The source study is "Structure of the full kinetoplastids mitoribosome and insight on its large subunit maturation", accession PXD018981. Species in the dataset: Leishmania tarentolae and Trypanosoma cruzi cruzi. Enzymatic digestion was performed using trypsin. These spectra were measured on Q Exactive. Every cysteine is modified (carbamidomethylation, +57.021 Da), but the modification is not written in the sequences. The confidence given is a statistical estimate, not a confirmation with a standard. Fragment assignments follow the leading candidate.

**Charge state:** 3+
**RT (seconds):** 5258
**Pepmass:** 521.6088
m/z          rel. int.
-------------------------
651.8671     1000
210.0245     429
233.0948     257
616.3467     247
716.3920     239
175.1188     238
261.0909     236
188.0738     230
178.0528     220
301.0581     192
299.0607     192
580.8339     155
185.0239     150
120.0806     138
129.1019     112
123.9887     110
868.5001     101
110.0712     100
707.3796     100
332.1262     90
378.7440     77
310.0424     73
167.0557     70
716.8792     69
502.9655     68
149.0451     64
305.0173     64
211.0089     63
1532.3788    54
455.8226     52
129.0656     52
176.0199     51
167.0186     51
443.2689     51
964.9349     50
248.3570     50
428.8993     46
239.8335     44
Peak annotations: 175.1188 (y1 +R) | 378.7440 (y6 2+) | 443.2689 (y7 2+ +E) | 580.8339 (y9 2+ +FQ) | 616.3467 (y10 2+ +A) | 651.8671 (y11 2+ +A) | 716.3920 (y12 2+ +E) | 261.0909 (b2 +ME) | 332.1262 (b3 +A) | 868.5001 (y7-NH3) | 707.3796 (y12-H2O 2+) | 233.0948 (a2) | 120.0806 (Imm-F)
Sequence: MEAAFQEQRALLR
How sure: 0.99
Alternative assignments: n/a
Monoisotopic mass: 1561.8035 Da; Observed mass: 1561.805 Da